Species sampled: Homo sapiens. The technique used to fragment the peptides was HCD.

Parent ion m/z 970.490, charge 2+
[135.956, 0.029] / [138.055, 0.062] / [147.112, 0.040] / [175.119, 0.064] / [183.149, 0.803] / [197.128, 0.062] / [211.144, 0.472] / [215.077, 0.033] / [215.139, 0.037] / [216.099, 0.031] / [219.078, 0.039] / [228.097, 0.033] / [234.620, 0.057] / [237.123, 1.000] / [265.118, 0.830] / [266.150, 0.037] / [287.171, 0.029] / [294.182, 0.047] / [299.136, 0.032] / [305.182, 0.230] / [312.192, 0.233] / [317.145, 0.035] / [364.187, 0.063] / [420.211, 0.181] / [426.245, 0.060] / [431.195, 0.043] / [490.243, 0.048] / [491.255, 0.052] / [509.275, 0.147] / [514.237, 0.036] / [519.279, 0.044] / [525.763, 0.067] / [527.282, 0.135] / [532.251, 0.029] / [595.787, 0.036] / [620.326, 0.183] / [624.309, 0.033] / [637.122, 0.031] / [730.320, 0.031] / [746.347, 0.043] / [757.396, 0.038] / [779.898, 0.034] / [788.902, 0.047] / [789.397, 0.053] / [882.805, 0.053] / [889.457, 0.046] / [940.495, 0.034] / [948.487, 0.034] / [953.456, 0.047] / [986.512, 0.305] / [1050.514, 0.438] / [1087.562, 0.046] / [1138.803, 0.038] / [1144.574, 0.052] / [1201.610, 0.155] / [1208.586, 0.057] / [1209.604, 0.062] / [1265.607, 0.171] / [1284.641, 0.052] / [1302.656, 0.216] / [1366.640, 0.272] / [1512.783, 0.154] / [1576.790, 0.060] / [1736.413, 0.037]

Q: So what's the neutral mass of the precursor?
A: From (m/z − 1.00728) × 2 we get 1938.965 Da.

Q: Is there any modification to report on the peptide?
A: Yes: oxidation on M12.

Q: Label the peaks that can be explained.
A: 147.112 [y1 +K] | 305.182 [y3 +GT] | 420.211 [y4 +D] | 519.279 [y5 +V] | 620.326 [y6 +T] | 953.456 [y9 +SM[Oxidation]V] | 1050.514 [y10 +P] | 525.763 [y10^2] | 1208.586 [y12 +GT] | 1265.607 [y13 +G] | 1366.640 [y14 +T] | 1576.790 [y16 +PI] | 788.902 [y16^2] | 265.118 [b2 +TY] | 364.187 [b3 +V] | 287.171 [y3-H2O] | 986.512 [y10-CH4SO] | 1087.562 [y11-CH4SO] | 595.787 [y12-H2O^2] | 1201.610 [y13-CH4SO] | 624.309 [y13-H2O^2] | 1512.783 [y16-CH4SO] | 779.898 [y16-H2O^2] | 1302.656 [b13-H2O] | 237.123 [a2] | 183.149 [int PI-CO] | 197.128 [int VP] | 211.144 [int PI] | 215.139 [int IT] | 216.099 [int TGG] | 294.182 [int PIT-H2O] | 312.192 [int PIT] | 317.145 [int TGGT] | 431.195 [int PSM[Oxidation]V] | 527.282 [int PITGGT] | 789.397 [y16^2 isotope]

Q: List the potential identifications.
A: TYVPITGGTPSM[Oxidation]VTVDGTK (99%)